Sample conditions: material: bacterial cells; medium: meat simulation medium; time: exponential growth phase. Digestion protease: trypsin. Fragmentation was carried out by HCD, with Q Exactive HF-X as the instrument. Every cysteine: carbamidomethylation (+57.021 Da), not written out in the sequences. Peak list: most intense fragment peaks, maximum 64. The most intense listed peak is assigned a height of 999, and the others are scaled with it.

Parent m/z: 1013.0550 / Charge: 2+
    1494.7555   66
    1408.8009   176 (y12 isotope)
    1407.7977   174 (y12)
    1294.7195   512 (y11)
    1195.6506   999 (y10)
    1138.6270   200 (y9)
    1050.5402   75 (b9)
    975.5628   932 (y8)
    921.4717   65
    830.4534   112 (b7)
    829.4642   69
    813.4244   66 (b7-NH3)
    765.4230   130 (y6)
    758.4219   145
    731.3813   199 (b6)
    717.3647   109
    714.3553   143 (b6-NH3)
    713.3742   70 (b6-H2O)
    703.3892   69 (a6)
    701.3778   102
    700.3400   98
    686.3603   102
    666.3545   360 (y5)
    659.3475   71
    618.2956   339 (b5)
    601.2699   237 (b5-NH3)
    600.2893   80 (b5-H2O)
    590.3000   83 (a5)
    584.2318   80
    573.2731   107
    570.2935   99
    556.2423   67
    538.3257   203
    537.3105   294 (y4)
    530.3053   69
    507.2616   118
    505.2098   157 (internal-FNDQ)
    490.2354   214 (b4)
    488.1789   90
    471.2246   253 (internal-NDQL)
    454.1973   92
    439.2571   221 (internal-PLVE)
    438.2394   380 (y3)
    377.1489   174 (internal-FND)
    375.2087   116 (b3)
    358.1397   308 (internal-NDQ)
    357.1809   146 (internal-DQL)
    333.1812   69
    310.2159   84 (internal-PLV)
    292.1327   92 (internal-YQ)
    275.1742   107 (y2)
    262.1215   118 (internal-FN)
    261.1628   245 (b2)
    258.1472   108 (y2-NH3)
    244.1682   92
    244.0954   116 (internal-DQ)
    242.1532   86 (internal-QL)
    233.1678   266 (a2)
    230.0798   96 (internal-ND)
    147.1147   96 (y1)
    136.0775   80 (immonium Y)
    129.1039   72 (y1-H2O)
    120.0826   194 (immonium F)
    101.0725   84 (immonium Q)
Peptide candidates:
1. IFNDQLVGYPLVEVYQK | 99%
Formula: C96H145N21O27; Theoretical neutral mass: 2024.0619 Da; Intensity explained: 83%; Bonds covered: 14 of 16; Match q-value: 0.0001; Source protein: Heat-inducible transcription repressor HrcA (hrcA, A0AAW9K404); Location: 180-196; Species: Carnobacterium maltaromaticum; Observed mass: 2024.095 Da